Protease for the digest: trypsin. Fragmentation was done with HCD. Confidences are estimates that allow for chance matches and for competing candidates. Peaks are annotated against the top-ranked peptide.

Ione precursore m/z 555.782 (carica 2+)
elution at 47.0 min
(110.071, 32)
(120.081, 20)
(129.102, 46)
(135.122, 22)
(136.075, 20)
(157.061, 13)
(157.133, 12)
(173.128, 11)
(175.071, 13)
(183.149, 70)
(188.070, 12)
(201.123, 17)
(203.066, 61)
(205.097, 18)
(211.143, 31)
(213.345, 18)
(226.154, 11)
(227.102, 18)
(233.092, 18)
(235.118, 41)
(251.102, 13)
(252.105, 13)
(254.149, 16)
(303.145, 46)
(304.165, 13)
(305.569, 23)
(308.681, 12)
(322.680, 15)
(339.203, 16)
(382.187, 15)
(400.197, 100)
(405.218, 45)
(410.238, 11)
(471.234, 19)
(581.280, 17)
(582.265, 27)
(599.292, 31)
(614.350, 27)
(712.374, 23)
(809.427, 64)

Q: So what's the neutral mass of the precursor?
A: 1109.549 Da, found by subtracting 1.00728 from the m/z and multiplying the difference by 2.

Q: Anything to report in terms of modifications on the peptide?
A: No, there is none to report.

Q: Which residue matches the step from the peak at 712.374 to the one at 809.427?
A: Taking the difference yields 97.053, in agreement with proline (P), residue mass 97.053.

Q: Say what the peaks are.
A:
y2 +HF 303.145
y3 +P 400.197
y4 +A 471.234
y5 +Q 599.292
y6 +I 712.374
y7 +P 809.427
y7++ 405.218
b2 +SD 203.066
y3-H2O 382.187
y5-NH3 582.265
a2 175.071
PI-CO internal 183.149
PI internal 211.143
PH internal 235.118
PIQ internal 339.203
PIQA internal 410.238
immonium H 110.071
immonium F 120.081

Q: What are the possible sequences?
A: {"SDVPIQAPHF": 0.99}

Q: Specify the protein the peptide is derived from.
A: Titin (Ttn, A2ASS6), residues 32710 to 32719.

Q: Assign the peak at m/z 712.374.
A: m/z 712.374 is assigned as y6, that is, the last 6 residues (IQAPHF), charge 1+.

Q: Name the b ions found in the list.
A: b2.

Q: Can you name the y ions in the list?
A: y2, y3, y4, y5, y6 and y7.